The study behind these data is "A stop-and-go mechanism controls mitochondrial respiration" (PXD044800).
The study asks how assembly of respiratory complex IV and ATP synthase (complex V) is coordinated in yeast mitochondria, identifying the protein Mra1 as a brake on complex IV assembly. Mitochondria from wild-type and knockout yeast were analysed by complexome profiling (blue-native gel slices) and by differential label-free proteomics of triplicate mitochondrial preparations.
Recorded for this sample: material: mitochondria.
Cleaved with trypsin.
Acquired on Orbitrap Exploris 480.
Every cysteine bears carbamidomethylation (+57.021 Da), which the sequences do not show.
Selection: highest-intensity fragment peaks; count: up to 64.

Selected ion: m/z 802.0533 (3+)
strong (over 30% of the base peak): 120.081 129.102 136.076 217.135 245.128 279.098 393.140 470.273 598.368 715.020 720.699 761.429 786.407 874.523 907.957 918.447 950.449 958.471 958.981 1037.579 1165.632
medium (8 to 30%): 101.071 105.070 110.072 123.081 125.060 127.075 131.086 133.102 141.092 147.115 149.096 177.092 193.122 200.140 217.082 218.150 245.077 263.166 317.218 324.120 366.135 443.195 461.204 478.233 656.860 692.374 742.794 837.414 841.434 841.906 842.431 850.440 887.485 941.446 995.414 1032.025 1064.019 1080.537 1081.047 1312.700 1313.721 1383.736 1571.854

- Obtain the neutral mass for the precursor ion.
  2403.138 Da, the result of (m/z minus 1.00728) times 3.

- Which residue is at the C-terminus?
  Arginine, R.

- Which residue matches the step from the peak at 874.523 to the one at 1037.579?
  It works out to 163.056, which fits tyrosine (Y) (residue mass 163.063).

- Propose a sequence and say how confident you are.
    EDPFTDQSTAFQYLYKPTPR, high

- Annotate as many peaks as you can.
  immonium Q: 101.071
immonium F: 120.081
immonium Y: 136.076
a2: 217.082
PF-28 internal: 217.135
b2: 245.077
PF internal: 245.128
b3-18: 324.120
DPFT internal: 461.204
y4: 470.273
y5: 598.368
y10^2: 656.860
y11^2: 692.374
y18^3: 720.699
y6: 761.429
y13^2: 786.407
y14-18^2: 841.434
y14^2: 850.440
y7: 874.523
y15^2: 907.957
y16^2: 958.471
y17^2: 1032.025
y8: 1037.579
y18^2: 1080.537
y18^2 iso1: 1081.047
y9: 1165.632
y10: 1312.700
y11: 1383.736